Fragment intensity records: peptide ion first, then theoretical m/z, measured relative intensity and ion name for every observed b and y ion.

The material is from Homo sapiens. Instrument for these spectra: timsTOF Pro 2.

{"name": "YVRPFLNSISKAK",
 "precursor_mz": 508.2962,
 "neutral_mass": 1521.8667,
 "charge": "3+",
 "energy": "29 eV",
 "productMz": [218.150, 263.139, 346.245, 374.222, 388.726, 419.240, 430.764, 433.277, 445.748, 489.264, 516.293, 546.361, 552.824, 630.875, 633.393, 653.369, 663.361, 680.409, 688.888, 747.436, 776.445, 860.520, 890.488, 977.520, 1090.604, 1177.636],
 "ab": [26, 22, 14, 24, 25, 33, 19, 48, 30, 21, 2, 46, 4, 21, 66, 19, 100, 31, 19, 35, 24, 22, 33, 8, 16, 2],
 "annotation": ["y2", "b2", "y3", "y7++", "b6++", "b3", "y8++", "y4", "b7++", "b8++", "b4", "y5", "y10++", "y11++", "y6", "b11++", "b5", "y12++", "b12++", "y7", "b6", "y8", "b7", "b8", "b9", "b10"]}

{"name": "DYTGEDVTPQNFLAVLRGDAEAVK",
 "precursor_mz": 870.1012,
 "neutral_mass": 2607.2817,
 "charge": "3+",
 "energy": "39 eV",
 "productMz": [279.098, 380.145, 437.167, 517.298, 681.236, 689.346, 780.305, 845.448, 864.476, 881.352, 914.999, 964.534, 978.405, 1022.047, 1086.568, 1115.079, 1165.603, 1480.659],
 "ab": [40, 65, 48, 55, 83, 85, 42, 70, 25, 51, 26, 66, 100, 50, 56, 68, 29, 26],
 "annotation": ["b2", "b3", "b4", "y5", "b6", "y7", "b7", "y8", "y16++", "b8", "y17++", "y18++", "b9", "y19++", "y20++", "y21++", "y22++", "b13"]}

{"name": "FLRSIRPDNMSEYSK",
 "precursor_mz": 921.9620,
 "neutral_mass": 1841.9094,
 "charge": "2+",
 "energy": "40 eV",
 "productMz": [613.283, 744.323, 858.366, 985.558, 1339.631],
 "ab": [72, 100, 31, 57, 43],
 "annotation": ["y5", "y6", "y7", "b8", "y11"]}

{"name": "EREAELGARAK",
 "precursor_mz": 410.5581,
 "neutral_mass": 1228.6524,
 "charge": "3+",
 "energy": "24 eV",
 "productMz": [308.200, 374.251, 415.194, 445.288, 486.231, 502.310, 542.281, 615.273, 615.394, 728.357, 744.436],
 "ab": [56, 51, 28, 31, 45, 100, 38, 81, 29, 21, 22],
 "annotation": ["y6++", "y3", "b3", "y4", "b4", "y5", "b10++", "b5", "y6", "b6", "y7"]}

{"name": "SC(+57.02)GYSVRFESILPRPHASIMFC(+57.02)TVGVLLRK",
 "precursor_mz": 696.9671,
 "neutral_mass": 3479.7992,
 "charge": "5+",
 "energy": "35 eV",
 "productMz": [305.091, 314.729, 416.298, 468.155, 523.313, 529.382, 587.253, 628.450, 662.367, 685.472, 784.540, 866.473, 885.588, 993.050, 1023.005, 1045.619, 1079.547, 1098.119, 1145.067, 1192.687, 1349.140],
 "ab": [15, 22, 2, 2, 39, 26, 18, 49, 21, 100, 19, 25, 25, 24, 22, 16, 14, 22, 13, 11, 16],
 "annotation": ["b3", "y5++", "y3", "b4", "y9++", "y4", "b10++", "y5", "y11++", "y6", "y7", "y15++", "y8", "y17++", "b18++", "y9", "b19++", "y19++", "b20++", "y10", "b23++"]}

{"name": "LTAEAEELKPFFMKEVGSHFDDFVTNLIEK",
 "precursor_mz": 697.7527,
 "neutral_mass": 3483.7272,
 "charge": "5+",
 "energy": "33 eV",
 "productMz": [502.324, 616.366, 670.840, 717.414, 739.370, 744.341, 816.483, 818.426, 857.425, 925.452, 963.551, 1193.605, 1261.599, 1340.673],
 "ab": [71, 71, 87, 61, 69, 50, 75, 94, 47, 93, 85, 54, 100, 21],
 "annotation": ["y4", "y5", "y11++", "y6", "y12++", "b7", "y7", "b14++", "b8", "y16++", "y8", "y10", "b22++", "y11"]}